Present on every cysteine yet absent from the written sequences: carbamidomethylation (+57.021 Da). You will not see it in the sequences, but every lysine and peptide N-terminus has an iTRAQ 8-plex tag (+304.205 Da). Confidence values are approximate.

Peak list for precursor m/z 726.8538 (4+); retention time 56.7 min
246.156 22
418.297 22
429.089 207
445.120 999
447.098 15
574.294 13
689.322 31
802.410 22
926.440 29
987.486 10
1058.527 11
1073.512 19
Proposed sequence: IYDDDFFQNLDGVANALDNVDAR (prob. 90%)
Mass error: -0.7 ppm
Matched intensity: 13%
Cleavages seen: 9 of 22
Source protein: Ubiquitin-like modifier-activating enzyme 1 (Uba1, Q5U300)
Measured neutral mass: 2903.386 Da
Matched peaks:
689.32,y6
926.44,b5
246.16,y2
802.41,y7
418.30,b1
1073.51,b6
574.29,y5
1058.53,y10
987.49,y9

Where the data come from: Material from Rattus rattus was analysed. The sample: material: INS-1E insulinoma cells; strain: INS-1E. For digestion, trypsin was used. The peptide ions were fragmented by HCD; the mass spectrometer was LTQ Orbitrap Velos.